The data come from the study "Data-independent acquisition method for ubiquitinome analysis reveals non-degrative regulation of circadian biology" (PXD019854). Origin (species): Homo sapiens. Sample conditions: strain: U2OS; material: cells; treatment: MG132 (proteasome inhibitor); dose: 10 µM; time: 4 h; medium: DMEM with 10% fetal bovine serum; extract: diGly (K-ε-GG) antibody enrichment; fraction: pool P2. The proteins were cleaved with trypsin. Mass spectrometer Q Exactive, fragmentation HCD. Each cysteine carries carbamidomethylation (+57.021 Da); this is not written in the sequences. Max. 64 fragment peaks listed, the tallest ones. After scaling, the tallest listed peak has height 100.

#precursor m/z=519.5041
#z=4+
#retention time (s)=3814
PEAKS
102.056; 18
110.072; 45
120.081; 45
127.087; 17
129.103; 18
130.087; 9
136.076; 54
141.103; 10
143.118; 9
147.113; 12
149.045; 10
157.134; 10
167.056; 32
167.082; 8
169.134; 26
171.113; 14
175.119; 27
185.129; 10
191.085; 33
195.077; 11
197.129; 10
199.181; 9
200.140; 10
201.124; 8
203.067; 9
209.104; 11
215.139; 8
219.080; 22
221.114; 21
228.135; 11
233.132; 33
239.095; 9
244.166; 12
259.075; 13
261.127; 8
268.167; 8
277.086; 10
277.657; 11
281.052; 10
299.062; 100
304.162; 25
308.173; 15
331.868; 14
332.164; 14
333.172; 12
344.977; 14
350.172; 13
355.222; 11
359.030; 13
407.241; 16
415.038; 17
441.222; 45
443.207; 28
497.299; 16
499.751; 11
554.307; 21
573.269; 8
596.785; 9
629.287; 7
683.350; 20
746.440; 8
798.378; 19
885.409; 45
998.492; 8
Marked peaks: y1 175.119; y2 304.162; y3 441.222; y3(2+) 221.114; y4 554.307; y4(2+) 277.657; y5 683.350; y6 798.378; y7 885.409; y7(2+) 443.207; y8 998.492; y8(2+) 499.751; y9(2+) 573.269; b2 219.080; b3 332.164; y5-18(2+) 333.172; b3-64 268.167; a2 191.085; imm. E 102.056; imm. H 110.072
Putative IDs:
1. M(ox)ALK(gg)NLEM(ox)ISDEIHER: 99%
Mods: oxidation on M1, a diglycine remnant of ubiquitin on K4 and oxidation on M8 | Molecular formula: C85H143N25O31S2 | Intensity explained: 38% | Cleavages seen: 11 of 15 | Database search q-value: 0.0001 | Protein: SH3 domain-binding protein 5 (SH3BP5, O60239) | Protein positions: 245-260 | Observed mass: 2073.987 Da | Order not fixed by the main ion series: M1-A2, K4-E7